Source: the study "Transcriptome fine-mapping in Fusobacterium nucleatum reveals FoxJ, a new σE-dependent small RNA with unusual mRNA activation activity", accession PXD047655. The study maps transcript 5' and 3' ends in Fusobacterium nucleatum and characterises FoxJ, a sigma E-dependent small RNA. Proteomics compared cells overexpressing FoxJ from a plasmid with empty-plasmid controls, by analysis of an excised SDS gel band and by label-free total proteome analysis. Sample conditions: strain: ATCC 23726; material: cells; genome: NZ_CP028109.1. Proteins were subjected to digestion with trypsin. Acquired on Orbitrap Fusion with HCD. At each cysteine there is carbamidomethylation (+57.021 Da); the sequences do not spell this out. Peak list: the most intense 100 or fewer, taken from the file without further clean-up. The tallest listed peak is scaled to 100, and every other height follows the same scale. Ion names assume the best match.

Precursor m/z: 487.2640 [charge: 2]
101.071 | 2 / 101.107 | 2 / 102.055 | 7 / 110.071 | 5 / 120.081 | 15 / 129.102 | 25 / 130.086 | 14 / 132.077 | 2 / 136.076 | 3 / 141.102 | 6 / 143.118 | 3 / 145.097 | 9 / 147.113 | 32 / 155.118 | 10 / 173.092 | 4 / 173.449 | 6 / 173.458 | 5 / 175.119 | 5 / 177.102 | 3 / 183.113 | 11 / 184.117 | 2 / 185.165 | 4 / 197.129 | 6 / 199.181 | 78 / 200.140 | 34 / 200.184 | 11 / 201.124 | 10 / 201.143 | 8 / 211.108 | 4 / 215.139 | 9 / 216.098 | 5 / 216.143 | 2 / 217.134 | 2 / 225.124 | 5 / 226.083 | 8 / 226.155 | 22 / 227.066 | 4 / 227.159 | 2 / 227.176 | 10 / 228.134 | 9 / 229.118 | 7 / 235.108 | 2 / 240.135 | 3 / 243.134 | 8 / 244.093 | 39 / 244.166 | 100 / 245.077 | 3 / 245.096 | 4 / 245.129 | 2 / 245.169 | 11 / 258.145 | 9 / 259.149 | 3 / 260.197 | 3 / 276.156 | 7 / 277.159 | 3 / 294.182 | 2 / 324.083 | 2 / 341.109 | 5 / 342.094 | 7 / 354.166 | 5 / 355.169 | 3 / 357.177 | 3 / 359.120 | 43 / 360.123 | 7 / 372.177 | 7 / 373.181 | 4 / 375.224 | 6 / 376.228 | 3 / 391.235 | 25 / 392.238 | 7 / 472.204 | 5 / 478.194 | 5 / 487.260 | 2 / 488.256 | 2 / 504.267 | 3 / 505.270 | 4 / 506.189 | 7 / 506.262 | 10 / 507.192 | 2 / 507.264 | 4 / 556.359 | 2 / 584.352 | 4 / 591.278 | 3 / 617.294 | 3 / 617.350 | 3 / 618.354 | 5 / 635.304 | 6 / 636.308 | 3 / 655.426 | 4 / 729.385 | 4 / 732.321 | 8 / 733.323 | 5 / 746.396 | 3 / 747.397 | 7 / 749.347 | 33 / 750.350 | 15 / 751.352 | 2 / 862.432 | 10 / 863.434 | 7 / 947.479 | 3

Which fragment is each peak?
147.113 y1 | 276.156 y2 | 375.224 y3 | 504.267 y4 | 617.350 y5 | 746.396 y6 | 228.134 b2 | 357.177 b3 | 129.102 y1-H2O | 130.086 y1-NH3 | 258.145 y2-H2O | 211.108 b2-NH3 | 200.140 a2 | 101.107 Imm-K | 102.055 Imm-E | 201.143 a2 iso1 | 259.149 y2-H2O iso1 | 277.159 y2 iso1 | 376.228 y3 iso1

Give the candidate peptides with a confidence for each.
NIEIEVEK
How sure: 99%
Not ruled out: n/a
Apparently also in the isolation window: IINEDFPK, charge 2, m/z 488.26; its peaks: 227.176 b2 | 244.166 y2 | 391.235 y3 | 506.262 y4 | 635.304 y5 | 749.347 y6 | 862.432 y7